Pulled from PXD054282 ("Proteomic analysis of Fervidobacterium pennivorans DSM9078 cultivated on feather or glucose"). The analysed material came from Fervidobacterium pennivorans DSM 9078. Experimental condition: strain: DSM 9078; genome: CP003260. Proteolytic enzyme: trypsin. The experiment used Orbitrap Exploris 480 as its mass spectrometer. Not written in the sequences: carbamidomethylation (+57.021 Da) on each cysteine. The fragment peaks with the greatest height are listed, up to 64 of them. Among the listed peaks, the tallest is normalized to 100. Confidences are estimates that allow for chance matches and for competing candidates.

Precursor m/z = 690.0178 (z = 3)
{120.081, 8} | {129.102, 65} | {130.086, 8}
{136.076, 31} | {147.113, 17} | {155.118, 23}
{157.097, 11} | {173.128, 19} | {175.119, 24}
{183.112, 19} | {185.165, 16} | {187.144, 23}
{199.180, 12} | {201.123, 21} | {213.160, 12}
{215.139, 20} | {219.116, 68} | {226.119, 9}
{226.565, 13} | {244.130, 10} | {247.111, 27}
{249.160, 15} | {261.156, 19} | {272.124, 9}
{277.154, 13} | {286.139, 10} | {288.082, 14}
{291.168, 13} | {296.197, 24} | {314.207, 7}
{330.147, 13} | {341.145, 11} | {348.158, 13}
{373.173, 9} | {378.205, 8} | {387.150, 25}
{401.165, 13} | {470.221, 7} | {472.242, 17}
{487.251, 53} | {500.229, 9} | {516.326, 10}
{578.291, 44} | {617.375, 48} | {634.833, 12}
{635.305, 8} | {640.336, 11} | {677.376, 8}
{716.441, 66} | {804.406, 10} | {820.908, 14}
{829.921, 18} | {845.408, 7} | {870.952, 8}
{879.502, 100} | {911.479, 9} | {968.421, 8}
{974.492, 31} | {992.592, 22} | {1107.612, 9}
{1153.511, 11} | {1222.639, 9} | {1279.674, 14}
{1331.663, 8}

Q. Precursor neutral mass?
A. 2067.032 Da, calculated as (m/z − 1.00728) × 3.

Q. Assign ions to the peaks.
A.
147.11,y1
261.16,y2
487.25,y4
244.13,y4++
974.49,y8
1331.66,y11
804.41,y13++
911.48,y15++
247.11,b2
348.16,b3
129.10,y1-H2O
130.09,y1-NH3
373.17,y3-NH3
470.22,y4-NH3
183.11,b2-CH4SO
330.15,b3-H2O
219.12,a2
296.20,internal-VTI-H2O
314.21,internal-VTI
341.15,internal-PEN
378.21,internal-TIY
136.08,imm(Y)

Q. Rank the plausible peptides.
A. M(ox)VTIYINDKPYQVPENK
Confidence in the match: confident, 99%

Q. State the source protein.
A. Hydrogenase, Fe-only (Ferpe_0292, H9UA90), residues 1 to 17.

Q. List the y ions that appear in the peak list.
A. y1, y2, y4, y8, y11, y13 and y15.

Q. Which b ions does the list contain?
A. b2 and b3.